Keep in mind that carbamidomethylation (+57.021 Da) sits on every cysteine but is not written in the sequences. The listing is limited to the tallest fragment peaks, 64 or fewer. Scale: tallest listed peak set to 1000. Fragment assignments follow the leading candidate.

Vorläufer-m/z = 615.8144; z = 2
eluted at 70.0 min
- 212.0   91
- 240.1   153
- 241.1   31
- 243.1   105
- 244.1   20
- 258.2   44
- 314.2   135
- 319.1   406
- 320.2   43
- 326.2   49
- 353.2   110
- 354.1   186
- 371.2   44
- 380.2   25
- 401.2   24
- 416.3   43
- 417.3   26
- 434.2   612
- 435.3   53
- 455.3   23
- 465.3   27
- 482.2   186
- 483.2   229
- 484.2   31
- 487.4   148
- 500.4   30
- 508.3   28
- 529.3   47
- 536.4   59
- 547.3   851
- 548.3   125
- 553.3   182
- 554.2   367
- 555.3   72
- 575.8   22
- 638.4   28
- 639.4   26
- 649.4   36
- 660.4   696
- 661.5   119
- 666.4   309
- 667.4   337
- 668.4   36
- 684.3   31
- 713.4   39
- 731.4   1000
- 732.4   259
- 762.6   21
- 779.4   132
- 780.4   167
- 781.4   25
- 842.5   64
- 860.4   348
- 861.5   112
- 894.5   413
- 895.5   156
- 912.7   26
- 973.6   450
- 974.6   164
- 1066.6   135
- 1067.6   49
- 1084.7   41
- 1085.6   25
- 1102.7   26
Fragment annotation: y3+ +GDK 319.1; y4+ +D 434.2; y5+ +I 547.3; y6+ +L 660.4; y7+ +A 731.4; y8+ +E 860.4; y9+ +L 973.6; y9++ 487.4; y10+ +E 1102.7; b2+ +QE 258.2; b3+ +L 371.2; b4+ +E 500.4; b6+ +AL 684.3; y4-H2O+ 416.3; y5-H2O+ 529.3; y7-H2O+ 713.4; y8-H2O+ 842.5; b2-H2O+ 240.1; b3-H2O+ 353.2; b3-NH3+ 354.1; b4-H2O+ 482.2; b4-NH3+ 483.2; b5-H2O+ 553.3; b5-NH3+ 554.2; b6-H2O+ 666.4; b7-H2O+ 779.4; b7-NH3+ 780.4; b8-H2O+ 894.5; b10-H2O+ 1066.6; y4+ iso1 435.3; b4-NH3+ iso1 484.2; y5+ iso1 548.3; b5-NH3+ iso1 555.3; y6+ iso1 661.5; y7+ iso1 732.4; b7-NH3+ iso1 781.4; y8+ iso1 861.5; y9+ iso1 974.6
Best hit: QELEALIDGDK [99%]
Formula: C52H87N13O21
Calculated mass: 1229.6139 Da
Mass error: +0.2 ppm
Share of listed intensity explained: 85%
Species: Mesomycoplasma hyopneumoniae
Precursor neutral mass: 1229.614 Da

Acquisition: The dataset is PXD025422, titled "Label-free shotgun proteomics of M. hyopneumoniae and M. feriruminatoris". Species in the dataset: Mesomycoplasma hyopneumoniae 232 and Mycoplasma feriruminatoris. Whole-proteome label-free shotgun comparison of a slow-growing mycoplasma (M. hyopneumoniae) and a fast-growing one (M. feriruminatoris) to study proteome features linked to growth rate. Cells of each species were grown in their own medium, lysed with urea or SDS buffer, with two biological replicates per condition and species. Experimental condition: strain: 232; material: cells; medium: Hayflick medium without glucose with 0.5% sodium pyruvate; time: 48 h growth. Proteolysis: trypsin. Spectra from LTQ Orbitrap Velos, fragmentation method CID. Fragment tolerance: 0.5 m/z.